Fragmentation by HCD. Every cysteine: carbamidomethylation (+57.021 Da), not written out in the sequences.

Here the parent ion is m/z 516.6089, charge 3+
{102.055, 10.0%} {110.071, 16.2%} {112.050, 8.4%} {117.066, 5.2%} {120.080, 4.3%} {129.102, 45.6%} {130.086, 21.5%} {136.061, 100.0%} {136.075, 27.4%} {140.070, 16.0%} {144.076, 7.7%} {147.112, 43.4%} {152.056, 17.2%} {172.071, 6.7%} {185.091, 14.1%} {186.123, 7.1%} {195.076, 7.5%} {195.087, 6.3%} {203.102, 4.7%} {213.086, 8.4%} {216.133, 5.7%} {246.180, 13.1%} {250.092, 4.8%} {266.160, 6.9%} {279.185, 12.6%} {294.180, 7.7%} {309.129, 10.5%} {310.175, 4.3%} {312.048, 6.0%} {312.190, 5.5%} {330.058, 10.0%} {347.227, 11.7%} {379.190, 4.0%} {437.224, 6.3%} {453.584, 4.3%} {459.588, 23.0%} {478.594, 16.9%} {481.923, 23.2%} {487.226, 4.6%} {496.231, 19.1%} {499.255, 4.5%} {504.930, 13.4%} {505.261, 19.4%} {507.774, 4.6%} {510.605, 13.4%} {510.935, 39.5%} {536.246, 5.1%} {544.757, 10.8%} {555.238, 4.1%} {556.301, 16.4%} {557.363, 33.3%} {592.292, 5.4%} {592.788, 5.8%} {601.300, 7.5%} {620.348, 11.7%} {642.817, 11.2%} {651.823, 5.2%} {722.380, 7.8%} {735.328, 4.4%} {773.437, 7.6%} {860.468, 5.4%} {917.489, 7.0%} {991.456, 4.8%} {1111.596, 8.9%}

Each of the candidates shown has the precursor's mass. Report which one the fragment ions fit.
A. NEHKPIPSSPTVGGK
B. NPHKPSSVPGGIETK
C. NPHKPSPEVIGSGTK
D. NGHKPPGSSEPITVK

Candidate D: NGHKPPGSSEPITVK.

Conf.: confident
Assigned peaks: 102.055 (immonium E); 110.071 (immonium H); 129.102 (y_1-H2O); 130.086 (y_1-NH3); 144.076 (a_2); 147.112 (y_1); 172.071 (b_2); 195.087 (GH internal); 246.180 (y_2); 266.160 (HK internal); 279.185 (y_5²⁺); 294.180 (PIT-H2O internal); 309.129 (b_3); 312.190 (PIT internal); 347.227 (y_3); 379.190 (b_8-H2O²⁺); 437.224 (b_4); 459.588 (y_13³⁺); 478.594 (y_14³⁺); 487.226 (b_10-H2O²⁺); 496.231 (b_10²⁺); 507.774 (y_10²⁺); 510.605 (parent-H2O³⁺); 510.935 (parent-NH3³⁺); 536.246 (b_11-NH3²⁺); 544.757 (b_11²⁺); 555.238 (PPGSSE internal); 556.301 (y_11²⁺); 557.363 (y_5); 592.292 (b_12-H2O²⁺); 592.788 (b_12-NH3²⁺); 601.300 (b_12²⁺); 620.348 (y_12²⁺); 642.817 (b_13-H2O²⁺); 651.823 (b_13²⁺); 773.437 (y_7); 860.468 (y_8); 917.489 (y_9); 991.456 (b_10); 1111.596 (y_11)